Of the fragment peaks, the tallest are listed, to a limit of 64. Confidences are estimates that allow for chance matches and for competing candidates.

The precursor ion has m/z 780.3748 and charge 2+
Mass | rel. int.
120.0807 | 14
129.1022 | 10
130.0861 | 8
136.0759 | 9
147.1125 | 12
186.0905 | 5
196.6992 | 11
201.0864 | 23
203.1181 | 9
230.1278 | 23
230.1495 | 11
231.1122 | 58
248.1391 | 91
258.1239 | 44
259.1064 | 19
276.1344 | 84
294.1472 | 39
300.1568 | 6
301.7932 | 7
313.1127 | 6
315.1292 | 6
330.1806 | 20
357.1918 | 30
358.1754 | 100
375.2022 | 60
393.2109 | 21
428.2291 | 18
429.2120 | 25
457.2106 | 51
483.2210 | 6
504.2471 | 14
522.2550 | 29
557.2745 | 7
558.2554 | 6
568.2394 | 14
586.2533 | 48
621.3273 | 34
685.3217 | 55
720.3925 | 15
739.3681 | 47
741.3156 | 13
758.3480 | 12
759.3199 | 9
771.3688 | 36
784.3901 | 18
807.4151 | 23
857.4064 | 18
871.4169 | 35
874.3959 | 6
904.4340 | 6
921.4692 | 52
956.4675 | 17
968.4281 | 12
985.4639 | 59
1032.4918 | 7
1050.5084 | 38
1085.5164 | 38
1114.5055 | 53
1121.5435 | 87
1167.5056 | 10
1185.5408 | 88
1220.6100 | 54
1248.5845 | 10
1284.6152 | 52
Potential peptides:
1. QFVAENSVVEYM(ox)K	high, 99%
Modified residues: oxidation on M12 | Formula: C69H106N16O23S | Monoisotopic mass: 1558.7337 Da | Precursor error: +0.8 ppm | Matched intensity: 83% | Bonds covered: 11 of 12 | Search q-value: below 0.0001 | From protein: Cullin-1 (SMACR_07196, A0A8S8ZRM1) | Protein positions: 251-263 | Observed mass: 1558.735 Da | Stretches of unproven order: Q1-F2
Explained peaks:
120.0807  imm. F
129.1022  y1-H2O+
130.0861  y1-NH3+
136.0759  imm. Y
147.1125  y1+
201.0864  int AE
230.1495  y2-CH4SO+
248.1391  a2+
258.1239  b2-H2O+
259.1064  b2-NH3+
276.1344  b2+
294.1472  y2+
300.1568  int VAE
315.1292  int AEN
357.1918  b3-H2O+
358.1754  b3-NH3+
375.2022  b3+
393.2109  y3-CH4SO+
428.2291  b4-H2O+
429.2120  b4-NH3+
457.2106  y3+
522.2550  y4-CH4SO+
557.2745  b5-H2O+
558.2554  b5-NH3+
568.2394  y4-H2O+
586.2533  y4+
621.3273  y5-CH4SO+
685.3217  y5+
720.3925  y6-CH4SO+
758.3480  b7-H2O+
771.3688  precursor-H2O++
784.3901  y6+
857.4064  b8-H2O+
871.4169  y7+
921.4692  y8-CH4SO+
985.4639  y8+
1050.5084  y9-CH4SO+
1085.5164  b10-H2O+
1114.5055  y9+
1121.5435  y10-CH4SO+
1185.5408  y10+
1220.6100  y11-CH4SO+
1248.5845  b11-H2O+
1284.6152  y11+

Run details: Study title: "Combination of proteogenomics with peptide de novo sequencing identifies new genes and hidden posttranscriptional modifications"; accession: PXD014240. The biological source of the sample is Sordaria macrospora. Experimental condition: strain: R19027 (wild type); genotype: wild type; genome: PRJNA391581; material: mycelium; time: 7 days; medium: BMM liquid medium; method: trypsin digestion, pH 8. For digestion, trypsin was used.